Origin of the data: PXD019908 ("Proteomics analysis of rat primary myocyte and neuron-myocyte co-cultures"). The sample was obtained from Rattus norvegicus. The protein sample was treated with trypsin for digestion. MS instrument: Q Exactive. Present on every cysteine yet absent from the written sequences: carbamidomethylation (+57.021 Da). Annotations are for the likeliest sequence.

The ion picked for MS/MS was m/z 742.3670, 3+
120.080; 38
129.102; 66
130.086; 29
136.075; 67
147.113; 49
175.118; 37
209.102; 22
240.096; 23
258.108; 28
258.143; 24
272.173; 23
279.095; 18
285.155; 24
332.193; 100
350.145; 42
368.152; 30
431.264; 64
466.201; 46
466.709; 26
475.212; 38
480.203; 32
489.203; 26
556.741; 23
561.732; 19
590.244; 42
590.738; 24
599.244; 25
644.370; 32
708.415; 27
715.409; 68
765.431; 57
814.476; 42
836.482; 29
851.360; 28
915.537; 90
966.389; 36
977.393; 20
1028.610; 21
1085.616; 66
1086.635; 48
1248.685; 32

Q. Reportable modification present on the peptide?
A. The answer is no.

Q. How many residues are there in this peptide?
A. Residue count: 21.

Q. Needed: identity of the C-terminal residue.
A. It is lysine (K).

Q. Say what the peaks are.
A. 147.113 -> y_1, 332.193 -> y_3, 431.264 -> y_4, 644.370 -> y_6, 715.409 -> y_7, 814.476 -> y_8, 915.537 -> y_9, 1028.610 -> y_10, 1085.616 -> y_11, 1248.685 -> y_12, 368.152 -> b_3, 977.393 -> b_9, 489.203 -> b_9(2+), 599.244 -> b_11(2+), 129.102 -> y_1-18, 130.086 -> y_1-17, 258.143 -> y_2-17, 350.145 -> b_3-18, 480.203 -> b_9-18(2+), 561.732 -> b_10-18(2+), 590.244 -> b_11-18(2+), 590.738 -> b_11-17(2+), 285.155 -> internal VAN, 136.075 -> Imm-Y

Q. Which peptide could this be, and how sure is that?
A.
* ETHKDDGGHYGITVANVVGQK [99%]

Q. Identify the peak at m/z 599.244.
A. It is b_11(2+) at m/z 599.244: the first 11 residues (ETHKDDGGHYG), charge 2+.

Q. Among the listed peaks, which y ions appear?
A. y1, y3, y4, y6, y7, y8, y9, y10, y11 and y12.

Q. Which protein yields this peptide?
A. Titin (Ttn, A0A8I5ZUN3), residues 23616 to 23636.

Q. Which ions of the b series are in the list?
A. b3, b9 and b11.